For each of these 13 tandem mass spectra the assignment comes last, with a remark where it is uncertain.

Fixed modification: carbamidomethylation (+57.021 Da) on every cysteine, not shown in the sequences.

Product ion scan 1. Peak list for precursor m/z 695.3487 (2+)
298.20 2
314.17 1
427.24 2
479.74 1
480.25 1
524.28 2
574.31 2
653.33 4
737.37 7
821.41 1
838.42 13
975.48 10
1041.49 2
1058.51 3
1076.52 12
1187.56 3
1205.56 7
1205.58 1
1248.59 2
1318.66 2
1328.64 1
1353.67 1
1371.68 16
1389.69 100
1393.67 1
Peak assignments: -
Suggested sequence: unassigned

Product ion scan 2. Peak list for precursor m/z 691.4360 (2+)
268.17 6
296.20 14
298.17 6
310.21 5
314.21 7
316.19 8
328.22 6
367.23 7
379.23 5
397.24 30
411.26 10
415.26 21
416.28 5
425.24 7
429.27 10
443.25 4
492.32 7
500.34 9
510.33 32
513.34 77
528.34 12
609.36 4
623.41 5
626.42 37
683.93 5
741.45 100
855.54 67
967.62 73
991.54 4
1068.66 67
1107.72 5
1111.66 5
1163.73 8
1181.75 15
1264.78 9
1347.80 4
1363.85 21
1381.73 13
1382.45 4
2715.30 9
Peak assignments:
| m/z | ion |
|---|---|
| 1068.66 | y9 |
| 1181.75 | y10 |
| 314.21 | b3 |
| 443.25 | b4 |
| 1163.73 | y10-H2O |
| 296.20 | b3-H2O |
| 425.24 | b4-H2O |
| 415.26 | a4 |
Suggested sequence: TVLEKNKIPALR
ID confidence: very low

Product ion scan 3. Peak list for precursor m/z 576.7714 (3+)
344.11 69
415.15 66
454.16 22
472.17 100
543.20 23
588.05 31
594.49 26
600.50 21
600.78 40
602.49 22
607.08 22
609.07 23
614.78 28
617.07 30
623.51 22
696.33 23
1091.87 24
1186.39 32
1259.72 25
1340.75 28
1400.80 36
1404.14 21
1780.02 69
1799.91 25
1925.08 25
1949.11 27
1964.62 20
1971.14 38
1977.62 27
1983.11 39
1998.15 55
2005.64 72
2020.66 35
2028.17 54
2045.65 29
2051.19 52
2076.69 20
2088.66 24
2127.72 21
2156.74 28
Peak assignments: -
Suggested sequence: no reliable match

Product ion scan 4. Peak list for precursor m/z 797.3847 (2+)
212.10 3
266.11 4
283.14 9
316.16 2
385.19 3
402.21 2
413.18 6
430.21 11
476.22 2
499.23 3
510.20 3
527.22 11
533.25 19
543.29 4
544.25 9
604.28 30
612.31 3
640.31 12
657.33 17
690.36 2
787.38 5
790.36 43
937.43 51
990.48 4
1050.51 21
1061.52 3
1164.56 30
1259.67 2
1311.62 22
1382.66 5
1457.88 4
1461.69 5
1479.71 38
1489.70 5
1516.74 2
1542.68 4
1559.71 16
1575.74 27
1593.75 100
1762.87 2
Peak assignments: -
Suggested sequence: no reliable match

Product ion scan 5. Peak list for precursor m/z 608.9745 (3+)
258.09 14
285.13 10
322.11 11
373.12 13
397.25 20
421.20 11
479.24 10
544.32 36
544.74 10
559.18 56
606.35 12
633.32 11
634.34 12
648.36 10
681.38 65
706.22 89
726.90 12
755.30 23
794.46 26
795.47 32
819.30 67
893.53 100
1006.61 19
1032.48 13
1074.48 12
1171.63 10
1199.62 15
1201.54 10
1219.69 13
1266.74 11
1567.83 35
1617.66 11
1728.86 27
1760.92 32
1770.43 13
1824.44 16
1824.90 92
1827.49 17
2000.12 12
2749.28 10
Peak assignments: -
Suggested sequence: no reliable match

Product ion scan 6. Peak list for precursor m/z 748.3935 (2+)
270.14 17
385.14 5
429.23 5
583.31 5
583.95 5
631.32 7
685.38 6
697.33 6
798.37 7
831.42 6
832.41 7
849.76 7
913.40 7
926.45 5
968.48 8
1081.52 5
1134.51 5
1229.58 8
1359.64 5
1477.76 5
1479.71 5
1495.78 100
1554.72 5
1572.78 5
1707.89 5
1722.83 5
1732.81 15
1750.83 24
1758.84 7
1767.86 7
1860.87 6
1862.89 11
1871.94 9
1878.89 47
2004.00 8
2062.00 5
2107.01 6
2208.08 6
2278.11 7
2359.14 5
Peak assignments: -
Suggested sequence: none found

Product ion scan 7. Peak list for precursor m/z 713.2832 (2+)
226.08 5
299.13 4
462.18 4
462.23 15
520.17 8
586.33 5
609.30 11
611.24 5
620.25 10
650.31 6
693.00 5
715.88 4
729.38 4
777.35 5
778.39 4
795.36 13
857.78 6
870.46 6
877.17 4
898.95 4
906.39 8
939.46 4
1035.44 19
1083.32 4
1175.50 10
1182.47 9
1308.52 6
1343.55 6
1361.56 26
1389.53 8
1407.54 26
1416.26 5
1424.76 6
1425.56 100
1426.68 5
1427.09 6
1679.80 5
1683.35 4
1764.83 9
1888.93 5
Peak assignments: -
Suggested sequence: unassigned

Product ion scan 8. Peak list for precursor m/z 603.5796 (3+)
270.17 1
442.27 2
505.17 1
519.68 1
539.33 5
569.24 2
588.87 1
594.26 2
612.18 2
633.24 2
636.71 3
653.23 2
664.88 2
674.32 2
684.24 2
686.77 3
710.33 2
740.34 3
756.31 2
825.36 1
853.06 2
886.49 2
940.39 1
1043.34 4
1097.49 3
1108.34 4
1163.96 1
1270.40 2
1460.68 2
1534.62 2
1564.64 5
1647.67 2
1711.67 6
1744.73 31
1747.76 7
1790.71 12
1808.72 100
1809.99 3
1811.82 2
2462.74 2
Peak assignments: -
Suggested sequence: no confident match

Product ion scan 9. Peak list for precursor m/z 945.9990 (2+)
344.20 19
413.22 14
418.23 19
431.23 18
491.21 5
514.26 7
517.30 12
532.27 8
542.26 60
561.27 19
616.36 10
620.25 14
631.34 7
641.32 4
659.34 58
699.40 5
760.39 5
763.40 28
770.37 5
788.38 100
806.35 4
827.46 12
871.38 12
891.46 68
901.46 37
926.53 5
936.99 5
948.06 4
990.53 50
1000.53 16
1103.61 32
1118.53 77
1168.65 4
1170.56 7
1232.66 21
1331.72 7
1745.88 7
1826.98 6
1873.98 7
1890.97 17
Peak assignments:
| m/z | ion |
|---|---|
| 1103.61 | y9 |
| 1232.66 | y10 |
| 431.23 | b5 |
| 659.34 | b7 |
| 788.38 | b8 |
| 413.22 | b5-H2O |
| 641.32 | b7-H2O |
| 770.37 | b8-H2O |
| 631.34 | a7 |
| 760.39 | a8 |
| 936.99 | precursor-H2O++ |
| 344.20 | internal-SAGK |
Suggested sequence: SSAGKDLEYGCLKIPPR
ID confidence: low

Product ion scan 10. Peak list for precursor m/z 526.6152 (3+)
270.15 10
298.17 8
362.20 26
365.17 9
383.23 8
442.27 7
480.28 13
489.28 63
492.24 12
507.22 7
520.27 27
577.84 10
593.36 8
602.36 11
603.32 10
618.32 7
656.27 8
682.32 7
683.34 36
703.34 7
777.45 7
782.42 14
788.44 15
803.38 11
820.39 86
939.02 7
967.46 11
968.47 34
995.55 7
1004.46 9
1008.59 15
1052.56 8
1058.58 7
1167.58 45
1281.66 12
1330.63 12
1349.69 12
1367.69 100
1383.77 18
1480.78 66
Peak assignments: -
Suggested sequence: unidentified

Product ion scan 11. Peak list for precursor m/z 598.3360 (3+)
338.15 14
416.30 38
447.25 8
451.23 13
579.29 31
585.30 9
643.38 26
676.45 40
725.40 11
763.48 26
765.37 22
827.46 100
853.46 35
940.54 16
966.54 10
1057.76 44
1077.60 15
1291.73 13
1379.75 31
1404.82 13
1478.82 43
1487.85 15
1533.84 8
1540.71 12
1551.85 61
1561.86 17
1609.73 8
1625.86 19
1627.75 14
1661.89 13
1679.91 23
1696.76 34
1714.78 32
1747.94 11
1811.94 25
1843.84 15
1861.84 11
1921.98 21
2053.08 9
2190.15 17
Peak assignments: -
Suggested sequence: no confident match

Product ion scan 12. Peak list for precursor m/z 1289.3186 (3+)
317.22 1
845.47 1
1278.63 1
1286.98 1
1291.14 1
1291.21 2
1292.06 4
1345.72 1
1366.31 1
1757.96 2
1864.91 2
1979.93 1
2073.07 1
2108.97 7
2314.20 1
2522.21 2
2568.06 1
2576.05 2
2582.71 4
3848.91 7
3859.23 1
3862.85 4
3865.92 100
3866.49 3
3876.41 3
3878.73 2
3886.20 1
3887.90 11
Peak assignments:
| m/z | ion |
|---|---|
| 317.22 | y3 |
| 845.47 | y8 |
| 1345.72 | y13 |
| 1757.96 | y17 |
| 2073.07 | y20 |
| 2314.20 | y22 |
| 1864.91 | b17 |
| 1979.93 | b18 |
| 2108.97 | b19 |
| 3865.92 | precursor |
Suggested sequence: M(ox)IHTPDADLDVTNILQADEPTTLATNTLDLNSVLGK
ID confidence: low

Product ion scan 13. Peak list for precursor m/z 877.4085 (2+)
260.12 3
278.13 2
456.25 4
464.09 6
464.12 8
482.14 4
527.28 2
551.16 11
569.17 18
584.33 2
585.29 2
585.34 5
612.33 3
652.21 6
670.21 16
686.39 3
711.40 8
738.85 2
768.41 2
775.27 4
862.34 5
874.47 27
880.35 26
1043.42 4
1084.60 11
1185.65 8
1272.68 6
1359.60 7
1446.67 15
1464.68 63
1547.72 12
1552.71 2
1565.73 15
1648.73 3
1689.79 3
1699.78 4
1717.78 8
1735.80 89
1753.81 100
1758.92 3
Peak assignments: -
Suggested sequence: no reliable match

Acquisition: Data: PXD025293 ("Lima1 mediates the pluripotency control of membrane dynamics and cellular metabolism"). Species of origin: Mus musculus. Protease used: trypsin. Run on timsTOF Pro. Charge deconvolution was applied to those fragments whose charge was readable.